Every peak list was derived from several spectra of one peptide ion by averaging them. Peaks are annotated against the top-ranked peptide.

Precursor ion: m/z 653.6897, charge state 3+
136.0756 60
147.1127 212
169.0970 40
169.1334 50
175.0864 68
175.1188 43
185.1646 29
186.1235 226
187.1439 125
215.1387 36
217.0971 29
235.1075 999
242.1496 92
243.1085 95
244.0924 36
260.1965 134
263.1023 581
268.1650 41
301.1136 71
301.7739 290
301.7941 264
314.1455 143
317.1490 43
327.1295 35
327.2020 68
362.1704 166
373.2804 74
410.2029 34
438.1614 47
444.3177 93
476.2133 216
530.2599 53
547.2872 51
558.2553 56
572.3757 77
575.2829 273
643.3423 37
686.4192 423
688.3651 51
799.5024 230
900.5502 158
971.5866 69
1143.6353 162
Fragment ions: y1+ = 147.11, y2+ = 260.20, y3+ = 373.28, y3++ = 187.14, y4+ = 444.32, y5+ = 572.38, y6+ = 686.42, y7+ = 799.50, y8+ = 900.55, y9+ = 971.59, y11+ = 1143.64, b2+ = 263.10, b3+ = 362.17, b4+ = 476.21, b5+ = 575.28, b6+ = 688.37, b5-NH3+ = 558.26, a2+ = 235.11, a5+ = 547.29, int(TL) = 215.14, int(IQ) = 242.15, int(NQ) = 243.11, int(GDA) = 244.09, int(QGD) = 301.11, int(NQA) = 314.15, int(NVI) = 327.20
Candidate: DFVNVIQGDATLNQALIK (0.99)
Theoretical neutral mass: 1958.0473 Da
Stretches of unproven order: D1-F2, G8-D9

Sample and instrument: Species sampled: Escherichia coli. Fragmentation | HCD.